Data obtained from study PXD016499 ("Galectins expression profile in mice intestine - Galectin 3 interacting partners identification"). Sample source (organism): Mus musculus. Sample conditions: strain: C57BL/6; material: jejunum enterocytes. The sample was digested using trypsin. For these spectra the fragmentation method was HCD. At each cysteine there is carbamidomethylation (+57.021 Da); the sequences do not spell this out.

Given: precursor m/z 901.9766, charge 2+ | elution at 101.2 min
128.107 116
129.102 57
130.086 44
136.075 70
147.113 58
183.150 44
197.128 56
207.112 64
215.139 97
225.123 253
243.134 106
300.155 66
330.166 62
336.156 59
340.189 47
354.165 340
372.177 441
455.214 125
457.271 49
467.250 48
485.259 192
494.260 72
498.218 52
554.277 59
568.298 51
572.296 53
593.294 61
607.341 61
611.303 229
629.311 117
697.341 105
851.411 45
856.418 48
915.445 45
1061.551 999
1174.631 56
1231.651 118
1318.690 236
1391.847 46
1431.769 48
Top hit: [Acetyl]-LSEISGIPLEDIEFAK - fairly high, 85%
Formula: C82H131N17O28
Calculated monoisotopic mass: 1801.9349 Da
Explained intensity: 86%
Cleavages seen: 10 of 15
Protein match: Ubiquitin carboxyl-terminal hydrolase 47 (Usp47, Q8BY87)
Residues: 1260-1275
Precursor neutral mass: 1801.939 Da
Assignments: 128.107 (a1); 129.102 (y1-H2O); 130.086 (y1-NH3); 147.113 (y1); 215.139 (a2); 225.123 (b2-H2O); 243.134 (b2); 330.166 (SEI internal); 354.165 (b3-H2O); 372.177 (b3); 455.214 (PLED internal); 467.250 (b4-H2O); 485.259 (b4); 494.260 (y4); 554.277 (b5-H2O); 568.298 (PLEDI internal); 572.296 (b5); 607.341 (y5); 611.303 (b6-H2O); 629.311 (b6); 697.341 (PLEDIE internal); 851.411 (y7); 1061.551 (y9); 1174.631 (y10); 1231.651 (y11); 1318.690 (y12); 1431.769 (y13)